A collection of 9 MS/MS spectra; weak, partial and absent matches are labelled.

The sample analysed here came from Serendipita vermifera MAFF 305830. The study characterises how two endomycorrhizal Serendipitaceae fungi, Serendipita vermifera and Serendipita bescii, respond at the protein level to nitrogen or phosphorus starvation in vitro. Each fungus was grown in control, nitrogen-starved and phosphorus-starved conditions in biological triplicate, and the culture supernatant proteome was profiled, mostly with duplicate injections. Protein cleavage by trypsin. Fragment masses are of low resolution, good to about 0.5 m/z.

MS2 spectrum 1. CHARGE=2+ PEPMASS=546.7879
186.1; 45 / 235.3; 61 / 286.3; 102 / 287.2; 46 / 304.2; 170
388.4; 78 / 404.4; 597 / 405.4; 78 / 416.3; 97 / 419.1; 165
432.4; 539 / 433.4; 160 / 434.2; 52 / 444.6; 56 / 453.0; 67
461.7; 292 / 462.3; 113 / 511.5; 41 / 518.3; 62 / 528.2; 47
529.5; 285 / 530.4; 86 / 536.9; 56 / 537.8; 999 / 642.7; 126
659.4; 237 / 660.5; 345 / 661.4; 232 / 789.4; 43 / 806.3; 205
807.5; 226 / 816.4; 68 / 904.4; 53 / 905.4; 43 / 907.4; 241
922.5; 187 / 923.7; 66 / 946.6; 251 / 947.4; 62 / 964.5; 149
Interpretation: GLDFIDREK
Match probability: 0.99
Interpreted peaks:
186.1; 45 ? / 235.3; 61 ? / 286.3; 102 b3 / 287.2; 46 ? / 304.2; 170 ?
388.4; 78 ? / 404.4; 597 y6^2 / 405.4; 78 ? / 416.3; 97 ? / 419.1; 165 ?
432.4; 539 y3 / 433.4; 160 b4 / 434.2; 52 b4 13C / 444.6; 56 ? / 453.0; 67 y7-18^2
461.7; 292 y7^2 / 462.3; 113 ? / 511.5; 41 ? / 518.3; 62 ? / 528.2; 47 ?
529.5; 285 ? / 530.4; 86 ? / 536.9; 56 ? / 537.8; 999 precursor-18^2 / 642.7; 126 ?
659.4; 237 ? / 660.5; 345 y5 / 661.4; 232 ? / 789.4; 43 ? / 806.3; 205 ?
807.5; 226 y6 / 816.4; 68 ? / 904.4; 53 ? / 905.4; 43 ? / 907.4; 241 ?
922.5; 187 y7 / 923.7; 66 y7 13C / 946.6; 251 b8 / 947.4; 62 b8 13C / 964.5; 149 ?

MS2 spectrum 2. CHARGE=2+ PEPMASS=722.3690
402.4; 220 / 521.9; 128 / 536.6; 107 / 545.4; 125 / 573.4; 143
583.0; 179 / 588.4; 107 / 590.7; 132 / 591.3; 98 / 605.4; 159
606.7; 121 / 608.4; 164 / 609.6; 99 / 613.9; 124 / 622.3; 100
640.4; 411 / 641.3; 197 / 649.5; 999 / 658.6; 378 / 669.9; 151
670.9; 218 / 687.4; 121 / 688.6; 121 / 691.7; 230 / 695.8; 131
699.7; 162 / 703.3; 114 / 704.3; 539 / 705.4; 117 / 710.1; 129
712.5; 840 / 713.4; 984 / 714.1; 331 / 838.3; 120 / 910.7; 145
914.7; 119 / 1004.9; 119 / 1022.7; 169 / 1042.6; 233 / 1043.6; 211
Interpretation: KGTDGEHPSIGFAK
Match probability: 0.95
Interpreted peaks:
402.4; 220 b4 / 521.9; 128 y10^2 / 536.6; 107 ? / 545.4; 125 ? / 573.4; 143 ?
583.0; 179 ? / 588.4; 107 b6 / 590.7; 132 ? / 591.3; 98 ? / 605.4; 159 ?
606.7; 121 ? / 608.4; 164 ? / 609.6; 99 ? / 613.9; 124 ? / 622.3; 100 y6
640.4; 411 ? / 641.3; 197 ? / 649.5; 999 b13^2 or y13-18^2 / 658.6; 378 y13^2 / 669.9; 151 ?
670.9; 218 ? / 687.4; 121 ? / 688.6; 121 ? / 691.7; 230 ? / 695.8; 131 ?
699.7; 162 ? / 703.3; 114 ? / 704.3; 539 ? / 705.4; 117 ? / 710.1; 129 ?
712.5; 840 ? / 713.4; 984 precursor-18^2 / 714.1; 331 ? / 838.3; 120 ? / 910.7; 145 ?
914.7; 119 ? / 1004.9; 119 ? / 1022.7; 169 b10 / 1042.6; 233 y10 / 1043.6; 211 ?

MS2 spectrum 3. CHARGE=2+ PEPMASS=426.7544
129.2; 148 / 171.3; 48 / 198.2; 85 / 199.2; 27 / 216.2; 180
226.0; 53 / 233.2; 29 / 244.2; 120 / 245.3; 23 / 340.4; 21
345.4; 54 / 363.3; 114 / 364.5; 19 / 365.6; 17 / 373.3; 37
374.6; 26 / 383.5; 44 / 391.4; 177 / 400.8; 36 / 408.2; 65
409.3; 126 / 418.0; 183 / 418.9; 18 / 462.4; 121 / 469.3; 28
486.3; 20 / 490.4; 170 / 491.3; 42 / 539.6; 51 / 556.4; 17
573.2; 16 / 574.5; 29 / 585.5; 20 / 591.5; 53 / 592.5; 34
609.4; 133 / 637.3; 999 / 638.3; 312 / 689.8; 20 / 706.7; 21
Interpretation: SKFVFPK
Match probability: 0.99
Interpreted peaks:
129.2; 148 y1-18 / 171.3; 48 ? / 198.2; 85 b2-18 / 199.2; 27 ? / 216.2; 180 b2
226.0; 53 ? / 233.2; 29 ? / 244.2; 120 y2 / 245.3; 23 ? / 340.4; 21 ?
345.4; 54 ? / 363.3; 114 b3 / 364.5; 19 b3 13C / 365.6; 17 ? / 373.3; 37 y3-18
374.6; 26 ? / 383.5; 44 y6^2 / 391.4; 177 y3 / 400.8; 36 ? / 408.2; 65 ?
409.3; 126 ? / 418.0; 183 precursor-18^2 / 418.9; 18 ? / 462.4; 121 b4 / 469.3; 28 ?
486.3; 20 ? / 490.4; 170 y4 / 491.3; 42 y4 13C / 539.6; 51 ? / 556.4; 17 ?
573.2; 16 ? / 574.5; 29 ? / 585.5; 20 ? / 591.5; 53 b5-18 / 592.5; 34 ?
609.4; 133 b5 / 637.3; 999 y5 / 638.3; 312 y5 13C / 689.8; 20 ? / 706.7; 21 ?

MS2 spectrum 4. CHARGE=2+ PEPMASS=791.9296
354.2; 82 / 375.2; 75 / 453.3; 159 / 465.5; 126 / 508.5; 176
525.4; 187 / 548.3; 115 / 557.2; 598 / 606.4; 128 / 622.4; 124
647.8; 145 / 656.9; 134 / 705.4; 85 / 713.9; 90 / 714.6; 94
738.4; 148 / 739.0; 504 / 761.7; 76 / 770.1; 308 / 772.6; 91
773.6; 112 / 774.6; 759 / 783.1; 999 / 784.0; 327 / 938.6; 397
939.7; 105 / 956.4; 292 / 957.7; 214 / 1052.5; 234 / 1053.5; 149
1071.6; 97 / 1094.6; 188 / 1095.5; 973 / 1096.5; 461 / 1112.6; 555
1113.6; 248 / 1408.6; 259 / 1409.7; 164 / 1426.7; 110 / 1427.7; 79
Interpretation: GVNTVPNYVNPPRR
Match probability: 0.99
Interpreted peaks:
354.2; 82 b4-18 / 375.2; 75 ? / 453.3; 159 b5-18 / 465.5; 126 ? / 508.5; 176 y8^2
525.4; 187 y4 / 548.3; 115 ? / 557.2; 598 y9^2 / 606.4; 128 y10^2 / 622.4; 124 y5-17
647.8; 145 y11-18^2 / 656.9; 134 y11^2 / 705.4; 85 ? / 713.9; 90 y12^2 / 714.6; 94 ?
738.4; 148 y6 / 739.0; 504 ? / 761.7; 76 ? / 770.1; 308 ? / 772.6; 91 ?
773.6; 112 ? / 774.6; 759 ? / 783.1; 999 precursor-18^2 / 784.0; 327 ? / 938.6; 397 ?
939.7; 105 ? / 956.4; 292 ? / 957.7; 214 ? / 1052.5; 234 ? / 1053.5; 149 ?
1071.6; 97 ? / 1094.6; 188 ? / 1095.5; 973 y9-17 / 1096.5; 461 y9-17 13C / 1112.6; 555 y9
1113.6; 248 y9 13C / 1408.6; 259 b13 / 1409.7; 164 b13 13C / 1426.7; 110 y12 / 1427.7; 79 y12 13C

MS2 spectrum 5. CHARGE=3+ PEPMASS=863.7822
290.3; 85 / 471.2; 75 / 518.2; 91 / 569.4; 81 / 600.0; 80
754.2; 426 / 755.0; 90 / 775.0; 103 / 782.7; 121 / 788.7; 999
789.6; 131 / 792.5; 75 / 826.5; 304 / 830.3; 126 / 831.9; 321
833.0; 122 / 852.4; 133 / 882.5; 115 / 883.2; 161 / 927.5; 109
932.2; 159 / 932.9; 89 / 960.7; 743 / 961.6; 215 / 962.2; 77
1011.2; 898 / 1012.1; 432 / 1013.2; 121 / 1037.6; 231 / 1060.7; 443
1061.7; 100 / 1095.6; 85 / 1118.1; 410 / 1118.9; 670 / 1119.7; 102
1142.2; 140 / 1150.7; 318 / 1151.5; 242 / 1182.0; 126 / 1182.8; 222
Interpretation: IIKDVTGVTPNTFRPPYGDIDDR
Match probability: 0.90
Interpreted peaks:
290.3; 85 y2 / 471.2; 75 ? / 518.2; 91 y4 / 569.4; 81 b5 / 600.0; 80 ?
754.2; 426 ? / 755.0; 90 ? / 775.0; 103 ? / 782.7; 121 ? / 788.7; 999 y21^3
789.6; 131 ? / 792.5; 75 ? / 826.5; 304 b8 / 830.3; 126 ? / 831.9; 321 y14^2
833.0; 122 ? / 852.4; 133 ? / 882.5; 115 y15^2 / 883.2; 161 ? / 927.5; 109 b9
932.2; 159 y16^2 / 932.9; 89 ? / 960.7; 743 y17^2 / 961.6; 215 ? / 962.2; 77 ?
1011.2; 898 y18^2 / 1012.1; 432 ? / 1013.2; 121 ? / 1037.6; 231 ? / 1060.7; 443 y19^2
1061.7; 100 ? / 1095.6; 85 ? / 1118.1; 410 y20^2 / 1118.9; 670 ? / 1119.7; 102 ?
1142.2; 140 ? / 1150.7; 318 b21^2 / 1151.5; 242 ? / 1182.0; 126 y21^2 / 1182.8; 222 ?

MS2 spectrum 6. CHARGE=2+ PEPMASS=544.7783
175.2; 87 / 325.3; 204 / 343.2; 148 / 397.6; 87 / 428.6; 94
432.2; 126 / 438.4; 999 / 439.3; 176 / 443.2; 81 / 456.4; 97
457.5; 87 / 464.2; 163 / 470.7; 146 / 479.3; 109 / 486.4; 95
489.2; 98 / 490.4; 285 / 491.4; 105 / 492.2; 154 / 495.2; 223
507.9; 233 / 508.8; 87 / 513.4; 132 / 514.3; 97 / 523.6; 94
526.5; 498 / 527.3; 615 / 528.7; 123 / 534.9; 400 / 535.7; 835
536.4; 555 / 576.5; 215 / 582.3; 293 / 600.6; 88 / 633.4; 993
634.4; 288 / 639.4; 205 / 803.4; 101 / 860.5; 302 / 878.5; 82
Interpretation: not identified

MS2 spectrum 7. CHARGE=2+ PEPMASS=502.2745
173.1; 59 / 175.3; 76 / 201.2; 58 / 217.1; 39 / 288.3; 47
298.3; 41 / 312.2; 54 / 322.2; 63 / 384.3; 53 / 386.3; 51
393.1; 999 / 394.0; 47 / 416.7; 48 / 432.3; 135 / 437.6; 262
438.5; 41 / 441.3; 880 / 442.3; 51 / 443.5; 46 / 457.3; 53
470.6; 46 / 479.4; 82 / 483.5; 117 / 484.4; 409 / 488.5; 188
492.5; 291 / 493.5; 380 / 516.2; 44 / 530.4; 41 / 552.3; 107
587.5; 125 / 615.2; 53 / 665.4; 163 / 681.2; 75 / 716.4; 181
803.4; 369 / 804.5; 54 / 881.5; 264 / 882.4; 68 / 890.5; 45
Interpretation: VTSELDALR
Match probability: 0.80
Interpreted peaks:
173.1; 59 a2 / 175.3; 76 y1 / 201.2; 58 b2 / 217.1; 39 ? / 288.3; 47 ?
298.3; 41 ? / 312.2; 54 ? / 322.2; 63 ? / 384.3; 53 ? / 386.3; 51 ?
393.1; 999 ? / 394.0; 47 ? / 416.7; 48 ? / 432.3; 135 ? / 437.6; 262 ?
438.5; 41 ? / 441.3; 880 ? / 442.3; 51 ? / 443.5; 46 ? / 457.3; 53 y4-17
470.6; 46 ? / 479.4; 82 ? / 483.5; 117 ? / 484.4; 409 ? / 488.5; 188 ?
492.5; 291 ? / 493.5; 380 precursor-18^2 / 516.2; 44 ? / 530.4; 41 b5 / 552.3; 107 ?
587.5; 125 y5 / 615.2; 53 ? / 665.4; 163 ? / 681.2; 75 ? / 716.4; 181 y6 or b7
803.4; 369 y7 / 804.5; 54 y7 13C / 881.5; 264 ? / 882.4; 68 ? / 890.5; 45 ?

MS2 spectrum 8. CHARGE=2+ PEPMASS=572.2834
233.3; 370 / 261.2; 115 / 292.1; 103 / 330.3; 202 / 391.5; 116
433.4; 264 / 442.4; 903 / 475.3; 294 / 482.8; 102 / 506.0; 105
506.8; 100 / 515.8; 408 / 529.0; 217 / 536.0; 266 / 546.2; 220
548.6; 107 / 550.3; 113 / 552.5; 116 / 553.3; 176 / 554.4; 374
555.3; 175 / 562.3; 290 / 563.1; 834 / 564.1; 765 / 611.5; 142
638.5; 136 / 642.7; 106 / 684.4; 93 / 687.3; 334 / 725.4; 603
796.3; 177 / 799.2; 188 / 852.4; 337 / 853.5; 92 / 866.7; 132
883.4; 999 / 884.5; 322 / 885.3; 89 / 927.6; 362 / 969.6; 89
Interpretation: LFSASYYHR
Match probability: 0.98
Interpreted peaks:
233.3; 370 a2 / 261.2; 115 b2 / 292.1; 103 ? / 330.3; 202 b3-18 / 391.5; 116 ?
433.4; 264 ? / 442.4; 903 y7^2 / 475.3; 294 y3 / 482.8; 102 ? / 506.0; 105 ?
506.8; 100 ? / 515.8; 408 y8^2 / 529.0; 217 ? / 536.0; 266 ? / 546.2; 220 ?
548.6; 107 ? / 550.3; 113 ? / 552.5; 116 ? / 553.3; 176 ? / 554.4; 374 ?
555.3; 175 ? / 562.3; 290 ? / 563.1; 834 precursor-18^2 / 564.1; 765 ? / 611.5; 142 ?
638.5; 136 y4 / 642.7; 106 ? / 684.4; 93 ? / 687.3; 334 ? / 725.4; 603 y5
796.3; 177 y6 / 799.2; 188 ? / 852.4; 337 ? / 853.5; 92 ? / 866.7; 132 ?
883.4; 999 y7 / 884.5; 322 y7 13C / 885.3; 89 ? / 927.6; 362 ? / 969.6; 89 b8

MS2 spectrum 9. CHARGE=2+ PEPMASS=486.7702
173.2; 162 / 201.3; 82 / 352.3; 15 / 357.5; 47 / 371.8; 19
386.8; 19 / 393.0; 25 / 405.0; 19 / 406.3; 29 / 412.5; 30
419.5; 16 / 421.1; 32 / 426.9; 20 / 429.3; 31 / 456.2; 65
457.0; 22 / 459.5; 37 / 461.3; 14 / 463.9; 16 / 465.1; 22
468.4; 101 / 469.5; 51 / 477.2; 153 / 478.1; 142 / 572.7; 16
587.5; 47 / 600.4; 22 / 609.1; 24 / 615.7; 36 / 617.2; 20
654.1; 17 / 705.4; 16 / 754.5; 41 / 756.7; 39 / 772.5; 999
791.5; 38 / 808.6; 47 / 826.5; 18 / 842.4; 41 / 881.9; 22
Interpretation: unknown